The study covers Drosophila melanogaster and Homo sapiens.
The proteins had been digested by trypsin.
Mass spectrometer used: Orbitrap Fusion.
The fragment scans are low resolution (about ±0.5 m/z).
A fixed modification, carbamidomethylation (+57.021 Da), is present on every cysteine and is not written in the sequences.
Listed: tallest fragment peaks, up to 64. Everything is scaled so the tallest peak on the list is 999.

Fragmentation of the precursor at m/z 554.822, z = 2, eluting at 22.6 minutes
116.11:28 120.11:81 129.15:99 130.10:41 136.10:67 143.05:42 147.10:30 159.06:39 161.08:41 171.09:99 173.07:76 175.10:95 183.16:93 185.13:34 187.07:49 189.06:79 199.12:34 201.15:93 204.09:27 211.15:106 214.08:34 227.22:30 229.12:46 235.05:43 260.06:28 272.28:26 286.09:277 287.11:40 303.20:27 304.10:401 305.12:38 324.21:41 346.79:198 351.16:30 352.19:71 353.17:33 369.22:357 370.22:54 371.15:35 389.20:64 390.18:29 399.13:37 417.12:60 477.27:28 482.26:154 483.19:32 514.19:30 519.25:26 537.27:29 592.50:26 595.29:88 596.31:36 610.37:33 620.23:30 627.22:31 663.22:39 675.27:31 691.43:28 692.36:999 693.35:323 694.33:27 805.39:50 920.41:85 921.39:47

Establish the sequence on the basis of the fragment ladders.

Taking the precursor at m/z 554.822 with its charge of 2+, we get a neutral mass of 1107.629 Da.

y series, C-terminal residue first, counted from water plus a proton (19.018):
y1 175.10: +156.08 = R
y3 369.22: +194.12 = a gap that fits G + H, or P + P (order open)
y4 482.26: +113.04 = L/I
y5 595.29: +113.03 = L/I
y6 692.36: +97.07 = P
y7 805.39: +113.03 = L/I
y8 920.41: +115.02 = D
Step from the final y ion to the whole peptide (MH+): 188.23 = a gap that fits G + M, or S + T (order open)

Start at 1.007 (a proton) and follow the b series from the N-terminus:
b2 189.06: +188.05 = a gap that fits G + M, or S + T (order open)
b3 304.10: +115.04 = D
b4 417.12: +113.02 = L/I
b5 514.19: +97.07 = P
b6 627.22: +113.03 = L/I

These singly charged ions give only part of the sequence: {188.05}DLPLL{194.12}R. Read L as L or I.

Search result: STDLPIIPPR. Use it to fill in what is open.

188.05 Da is ST, whose residues add up to 188.080.
194.12 Da is PP, whose residues add up to 194.106.
The whole peptide comes to 1107.629 Da, against 1107.629 measured.

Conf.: 99%
Assignments: {"y6": 692.36, "b3": 304.10, "y3": 369.22, "y6+i": 693.35, "b3-18": 286.09, "y6(2+)": 346.79, "y4": 482.26, "b2-18": 171.09, "y1": 175.10, "y5": 595.29, "y8": 920.41, "b2": 189.06, "y3-17": 352.19, "a4": 389.20, "b4": 417.12, "y3+i": 370.22, "y7": 805.39, "y8+i": 921.39, "a2": 161.08, "b4-18": 399.13, "y5+i": 596.31, "y4+i": 483.19, "b6": 627.22, "b5": 514.19, "y3-18": 351.16}